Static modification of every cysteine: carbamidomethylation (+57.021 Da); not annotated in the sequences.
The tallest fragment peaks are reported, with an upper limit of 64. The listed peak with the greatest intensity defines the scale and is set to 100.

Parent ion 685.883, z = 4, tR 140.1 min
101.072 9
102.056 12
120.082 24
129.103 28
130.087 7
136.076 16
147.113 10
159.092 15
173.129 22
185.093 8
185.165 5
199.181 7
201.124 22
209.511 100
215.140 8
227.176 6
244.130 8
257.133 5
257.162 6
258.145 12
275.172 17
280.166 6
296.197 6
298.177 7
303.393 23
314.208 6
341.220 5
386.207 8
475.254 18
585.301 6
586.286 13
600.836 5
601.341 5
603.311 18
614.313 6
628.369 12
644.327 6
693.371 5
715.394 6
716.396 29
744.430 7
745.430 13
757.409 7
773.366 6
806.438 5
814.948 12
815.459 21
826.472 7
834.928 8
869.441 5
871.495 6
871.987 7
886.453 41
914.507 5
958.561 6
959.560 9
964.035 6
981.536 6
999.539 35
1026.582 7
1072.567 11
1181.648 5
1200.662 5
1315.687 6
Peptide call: LSDKAIEELISLLDKEQVLQAEQK - firm, 99%
Mods: none; Formula: C120H206N30O42; Backbone bonds with an ion: 16 of 23; Source protein: Mitochondrial proton/calcium exchanger protein (Letm1, P91927); Taxon: Drosophila melanogaster; Order taken from the database: L1-S2, D3-A5, S11-L13, E16-Q17, A21-E22
Ion assignments: {"886.453": "b8", "999.539": "b9", "716.396": "y6", "129.103": "y1-H2O", "201.124": "b2", "173.129": "a2", "815.459": "y7", "603.311": "y5", "475.254": "y4", "275.172": "y2", "586.286": "y5-NH3", "102.056": "Imm-E", "814.948": "y14(2+)", "258.145": "b5(2+)", "628.369": "b6", "1072.567": "y9", "147.113": "y1", "101.072": "Imm-Q", "244.130": "int(DK)", "386.207": "y3-H2O", "130.087": "y1-NH3", "757.409": "b7", "826.472": "b15-NH3(2+)", "199.181": "int(LI-CO)", "1315.687": "y11", "585.301": "y5-H2O", "296.197": "int(LIS-H2O)", "314.208": "int(LIS)", "871.495": "y15(2+)", "981.536": "b9-H2O", "257.162": "y2-H2O", "227.176": "int(LI)", "601.341": "y10(2+)+i", "1181.648": "b11-H2O", "1200.662": "y10", "341.220": "int(QVL)", "600.836": "y10(2+)", "806.438": "y14-NH3(2+)"}

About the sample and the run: The sample was sourced from Drosophila melanogaster. Proteolytic enzyme: trypsin. Precursor fragmentation: HCD.